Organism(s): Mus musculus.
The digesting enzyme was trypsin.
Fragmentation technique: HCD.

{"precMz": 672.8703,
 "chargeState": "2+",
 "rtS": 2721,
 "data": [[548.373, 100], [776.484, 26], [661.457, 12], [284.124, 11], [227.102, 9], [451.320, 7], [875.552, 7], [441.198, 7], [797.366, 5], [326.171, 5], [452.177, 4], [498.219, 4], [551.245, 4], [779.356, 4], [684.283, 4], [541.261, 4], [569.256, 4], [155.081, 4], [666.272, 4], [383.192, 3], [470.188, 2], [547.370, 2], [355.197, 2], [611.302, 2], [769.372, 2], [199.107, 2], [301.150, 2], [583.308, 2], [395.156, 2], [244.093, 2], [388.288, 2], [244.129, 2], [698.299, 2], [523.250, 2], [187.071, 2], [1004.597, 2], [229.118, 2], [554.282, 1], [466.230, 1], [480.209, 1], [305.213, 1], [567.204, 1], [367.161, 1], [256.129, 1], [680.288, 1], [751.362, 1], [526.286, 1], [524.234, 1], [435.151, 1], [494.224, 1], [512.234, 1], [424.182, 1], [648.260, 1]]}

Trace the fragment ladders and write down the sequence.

The precursor sits at m/z 672.8703 with charge 2+, so the neutral mass is 1343.726 Da.

In the y series, reading runs from the C-terminus and begins at water plus a proton (19.018):
y1 451.320: +432.302 = K(+304.21)
y2 548.373: +97.053 = P
y3 661.457: +113.084 = L/I
y4 776.484: +115.027 = D
y5 875.552: +99.068 = V
y6 1004.597: +129.045 = E
Subtracting the last y ion from MH+: 340.14 = a gap that this step does not resolve

b ions in order from the N-terminus, measured from a proton (1.007):
b? 187.071: +186.064 = a gap, perhaps W, or A + D, or E + G
b? 244.093: +57.022 = G
b? 470.188: +226.095 = a gap, perhaps E + P
b? 569.256: +99.068 = V
b? 684.283: +115.027 = D
b? 797.366: +113.083 = L/I
Step from the last b ion to MH+ less water: 529.36 = a gap, perhaps K(+304.21) + P

Across the two ladders, b 244.093 to the complement of y 1004.597: 97.05 = P

So far the sequence reads <gap 186.064>GPEVDLPK(tmtpro), with masses in place of the unread parts. Any L could be I.

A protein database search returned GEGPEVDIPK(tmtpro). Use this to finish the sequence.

The gap of 186.064 is GE, calculated 186.064.
Calculated mass 1343.726 Da; observed 1343.726 Da.

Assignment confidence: very high, 99%
Fragment annotation: 155.081 = internal-GP; 187.071 = b2; 199.107 = internal-PE-CO; 227.102 = internal-PE; 229.118 = internal-EV; 244.093 = b3; 284.124 = internal-EGP; 305.213 = tag ion; 326.171 = internal-PEV; 383.192 = internal-GPEV; 441.198 = internal-PEVD; 451.320 = y1; 452.177 = b5-H2O; 470.188 = b5; 541.261 = a6; 548.373 = y2; 551.245 = b6-H2O; 554.282 = internal-PEVDI; 569.256 = b6; 661.457 = y3; 666.272 = b7-H2O; 684.283 = b7; 769.372 = a8; 776.484 = y4; 779.356 = b8-H2O; 797.366 = b8; 875.552 = y5; 1004.597 = y6